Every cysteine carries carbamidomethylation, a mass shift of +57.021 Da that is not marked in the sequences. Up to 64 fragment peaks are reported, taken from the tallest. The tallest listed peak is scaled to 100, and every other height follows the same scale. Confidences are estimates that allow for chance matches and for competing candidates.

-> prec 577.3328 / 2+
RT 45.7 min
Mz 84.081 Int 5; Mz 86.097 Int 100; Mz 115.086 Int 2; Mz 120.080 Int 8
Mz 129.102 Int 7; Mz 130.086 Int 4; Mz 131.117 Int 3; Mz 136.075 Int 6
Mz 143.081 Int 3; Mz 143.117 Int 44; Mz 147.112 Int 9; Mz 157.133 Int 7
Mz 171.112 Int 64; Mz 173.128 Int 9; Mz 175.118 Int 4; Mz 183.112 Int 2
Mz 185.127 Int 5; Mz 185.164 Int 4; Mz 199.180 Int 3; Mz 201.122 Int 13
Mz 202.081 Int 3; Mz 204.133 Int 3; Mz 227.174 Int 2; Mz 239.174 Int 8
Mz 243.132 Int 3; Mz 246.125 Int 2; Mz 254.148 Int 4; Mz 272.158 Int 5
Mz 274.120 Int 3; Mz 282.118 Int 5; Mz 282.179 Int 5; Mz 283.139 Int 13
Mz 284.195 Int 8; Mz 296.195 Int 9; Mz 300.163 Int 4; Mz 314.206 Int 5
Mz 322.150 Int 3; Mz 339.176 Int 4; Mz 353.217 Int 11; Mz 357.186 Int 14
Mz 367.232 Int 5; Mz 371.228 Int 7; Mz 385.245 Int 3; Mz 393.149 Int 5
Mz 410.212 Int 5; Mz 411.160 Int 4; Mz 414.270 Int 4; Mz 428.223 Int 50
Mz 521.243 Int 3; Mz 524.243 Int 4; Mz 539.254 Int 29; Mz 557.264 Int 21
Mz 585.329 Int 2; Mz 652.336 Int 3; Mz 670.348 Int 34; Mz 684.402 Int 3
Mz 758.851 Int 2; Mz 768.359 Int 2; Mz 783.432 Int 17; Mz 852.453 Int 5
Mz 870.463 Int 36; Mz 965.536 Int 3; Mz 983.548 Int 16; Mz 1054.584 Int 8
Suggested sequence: VALSLLEAGH[Oxidation]K
Assignment confidence: good, 90%
Modifications: oxidation on H10 | Mass error: +0.7 ppm | Explained intensity: 87% | Bonds covered: 10 of 10 | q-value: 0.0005 | Taxon: Phaeodactylum tricornutum | Neutral mass: 1152.651 Da
Matched peaks: y1 147.112; y2 300.163; y3 357.186; y4 428.223; y5 557.264; y6 670.348; y7 783.432; y8 870.463; y9 983.548; y10 1054.584; b2 171.112; b3 284.195; b4 371.228; y1-H2O 129.102; y1-NH3 130.086; y2-NH3 283.139; y3-H2O 339.176; y4-H2O 410.212; y5-H2O 539.254; y6-H2O 652.336; y8-H2O 852.453; y9-H2O 965.536; b4-H2O 353.217; a2 143.117; int. AL-CO 157.133; int. LS-CO 173.128; int. LS-H2O 183.112; int. AL 185.127; int. LL-CO 199.180; int. LS 201.122; int. LL 227.174; int. LE 243.132; int. ALS-H2O 254.148; int. ALS 272.158; int. AGH[Oxidation] 282.118; int. LSL-H2O 296.195; int. LSL 314.206; int. ALSL 385.245; int. EAGH[Oxidation] 411.160; immonium K-NH3 84.081; immonium L/I 86.097

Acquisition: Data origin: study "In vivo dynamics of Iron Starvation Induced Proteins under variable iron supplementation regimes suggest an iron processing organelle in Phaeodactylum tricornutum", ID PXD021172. Sample: Phaeodactylum tricornutum. Sample details: material: cells. The proteins were cleaved with trypsin. Data acquired on Q Exactive Plus.